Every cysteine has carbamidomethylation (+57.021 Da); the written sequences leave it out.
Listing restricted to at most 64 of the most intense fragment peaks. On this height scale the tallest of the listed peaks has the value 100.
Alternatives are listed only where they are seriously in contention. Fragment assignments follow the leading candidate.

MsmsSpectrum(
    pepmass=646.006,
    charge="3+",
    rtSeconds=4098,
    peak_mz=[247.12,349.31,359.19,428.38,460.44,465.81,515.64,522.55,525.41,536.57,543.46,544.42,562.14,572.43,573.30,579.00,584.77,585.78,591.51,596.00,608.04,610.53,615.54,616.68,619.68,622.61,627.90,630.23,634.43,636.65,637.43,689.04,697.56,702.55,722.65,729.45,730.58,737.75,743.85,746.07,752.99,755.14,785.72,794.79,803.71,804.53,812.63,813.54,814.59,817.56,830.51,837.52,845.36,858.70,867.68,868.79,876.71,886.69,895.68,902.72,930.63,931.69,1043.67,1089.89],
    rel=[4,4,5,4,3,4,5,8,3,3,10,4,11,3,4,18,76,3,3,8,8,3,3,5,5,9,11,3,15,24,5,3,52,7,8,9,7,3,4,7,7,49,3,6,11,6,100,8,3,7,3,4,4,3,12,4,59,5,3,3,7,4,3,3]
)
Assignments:
- 349.31: y3
- 837.52: y7
- 562.14: y9(2+)
- 697.56: y12(2+)
- 755.14: y13(2+)
- 812.63: y14(2+)
- 876.71: y15(2+)
- 584.77: y15(3+)
- 622.61: y16(3+)
- 428.38: b4
- 543.46: b5
- 895.68: b16(2+)
- 867.68: y15-H2O(2+)
- 579.00: y15-H2O(3+) or y15-NH3(3+)
- 803.71: y14-H2O(2+) or y14-NH3(2+)
- 544.42: b5 iso1
Plausible peptides:
  ALKDN(deam)GVDREDLFITTK [fairly high, 95%]
Formula: C84H138N22O30
Calculated mass: 1934.9949 Da
Intensity explained: 62%
Protein's organism: Staphylococcus aureus

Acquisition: Sample source (organism): Staphylococcus aureus subsp. aureus str. Newman. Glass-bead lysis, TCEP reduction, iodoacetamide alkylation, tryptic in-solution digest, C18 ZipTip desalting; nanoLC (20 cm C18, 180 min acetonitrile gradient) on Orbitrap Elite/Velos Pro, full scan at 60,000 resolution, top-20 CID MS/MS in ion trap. The sample: strain: Newman; material: cells; medium: chemically defined medium without methionine; treatment: methionine addition after methionine deprivation; dose: 10 mM methionine; time: 60 min after methionine addition; method: Orbitrap Elite, label-free. Proteins were subjected to digestion with trypsin. The fragments were produced by CID. Fragment masses are of low resolution, good to about 0.5 m/z.